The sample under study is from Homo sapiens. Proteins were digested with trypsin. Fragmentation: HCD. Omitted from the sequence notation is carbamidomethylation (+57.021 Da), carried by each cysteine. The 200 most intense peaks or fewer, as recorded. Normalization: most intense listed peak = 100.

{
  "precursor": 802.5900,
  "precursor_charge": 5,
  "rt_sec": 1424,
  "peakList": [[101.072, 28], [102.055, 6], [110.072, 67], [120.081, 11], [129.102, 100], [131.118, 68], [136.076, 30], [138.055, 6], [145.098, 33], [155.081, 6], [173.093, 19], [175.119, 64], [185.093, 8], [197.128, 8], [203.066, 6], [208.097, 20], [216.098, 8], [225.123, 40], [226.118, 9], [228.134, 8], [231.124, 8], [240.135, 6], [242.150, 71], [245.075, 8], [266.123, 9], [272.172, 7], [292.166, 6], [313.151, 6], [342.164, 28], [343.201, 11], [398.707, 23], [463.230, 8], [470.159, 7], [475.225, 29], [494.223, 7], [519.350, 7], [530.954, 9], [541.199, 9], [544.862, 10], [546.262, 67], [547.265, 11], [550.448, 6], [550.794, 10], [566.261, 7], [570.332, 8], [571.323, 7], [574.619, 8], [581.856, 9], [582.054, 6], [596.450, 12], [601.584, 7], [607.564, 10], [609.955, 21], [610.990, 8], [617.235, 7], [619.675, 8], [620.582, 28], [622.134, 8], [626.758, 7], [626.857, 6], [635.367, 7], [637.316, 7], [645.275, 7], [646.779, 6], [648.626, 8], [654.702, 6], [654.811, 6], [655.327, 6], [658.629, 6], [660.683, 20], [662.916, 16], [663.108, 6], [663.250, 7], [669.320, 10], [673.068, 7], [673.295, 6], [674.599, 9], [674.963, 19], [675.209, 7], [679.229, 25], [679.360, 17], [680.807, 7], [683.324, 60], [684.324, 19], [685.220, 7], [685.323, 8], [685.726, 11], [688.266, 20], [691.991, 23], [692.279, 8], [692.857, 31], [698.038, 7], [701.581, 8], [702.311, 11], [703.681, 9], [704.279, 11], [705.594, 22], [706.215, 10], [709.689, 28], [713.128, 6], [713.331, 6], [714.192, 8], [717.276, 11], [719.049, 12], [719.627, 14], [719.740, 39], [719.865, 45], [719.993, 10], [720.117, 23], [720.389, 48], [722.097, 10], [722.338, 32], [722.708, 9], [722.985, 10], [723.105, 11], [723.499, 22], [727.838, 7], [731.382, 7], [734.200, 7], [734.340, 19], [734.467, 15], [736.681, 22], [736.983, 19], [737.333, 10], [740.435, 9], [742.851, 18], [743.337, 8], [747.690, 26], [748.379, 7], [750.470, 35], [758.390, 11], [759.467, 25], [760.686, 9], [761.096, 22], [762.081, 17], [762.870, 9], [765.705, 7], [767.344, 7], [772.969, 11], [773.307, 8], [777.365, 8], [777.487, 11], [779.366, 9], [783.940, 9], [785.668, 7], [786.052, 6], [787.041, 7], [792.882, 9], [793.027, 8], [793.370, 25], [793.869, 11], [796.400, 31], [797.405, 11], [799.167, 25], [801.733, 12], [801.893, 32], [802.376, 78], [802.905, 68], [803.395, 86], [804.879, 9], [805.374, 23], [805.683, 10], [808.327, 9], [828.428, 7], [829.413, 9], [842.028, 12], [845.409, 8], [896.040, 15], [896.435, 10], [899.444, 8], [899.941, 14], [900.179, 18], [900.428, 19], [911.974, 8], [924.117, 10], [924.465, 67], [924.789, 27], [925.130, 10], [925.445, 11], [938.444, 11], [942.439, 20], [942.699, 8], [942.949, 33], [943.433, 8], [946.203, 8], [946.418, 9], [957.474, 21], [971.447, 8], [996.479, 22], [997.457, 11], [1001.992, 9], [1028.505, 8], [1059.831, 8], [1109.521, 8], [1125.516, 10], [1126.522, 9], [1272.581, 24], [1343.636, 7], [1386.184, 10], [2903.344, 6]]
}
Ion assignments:
m/z 101.072: Imm-Q
m/z 102.055: Imm-E
m/z 110.072: Imm-H
m/z 120.081: Imm-F
m/z 136.076: Imm-Y
m/z 175.119: y1
m/z 225.123: b2-NH3
m/z 242.150: b2
m/z 313.151: internal PTN
m/z 342.164: y6^2
m/z 343.201: b3
m/z 398.707: y7^2
m/z 463.230: y8^2
m/z 475.225: y4
m/z 494.223: internal SYKD
m/z 546.262: y5
m/z 547.265: y5+i
m/z 683.324: y6
m/z 684.324: y6+i
m/z 685.323: y6+2i
m/z 727.838: y13-NH3^2
m/z 767.344: b14-NH3^2
m/z 779.366: y7-NH3
m/z 796.400: y7
m/z 797.405: y7+i
m/z 804.879: y14^2
m/z 805.374: y14^2+i
m/z 896.435: b16^2
m/z 924.117: y24^3
m/z 925.445: y8
m/z 996.479: y9
m/z 1028.505: b27^3
m/z 1125.516: y10
m/z 1126.522: y10+i
m/z 1272.581: y11
m/z 1343.636: y12
Peptide matches:
#1 LQTASDESYKDPTNIQSKHQKHQAFEAELHANADR picked at isotope +1	45%
#2 LQTASDESYKDPTN[+0.9840]IQSKHQKHQAFEAELHANADR	15%
#3 LQTASDESYKDPTNIQSKHQ[+0.9840]KHQAFEAELHANADR	10%
#4 LQTASDESYKDPTNIQ[+0.9840]SKHQKHQAFEAELHANADR	10%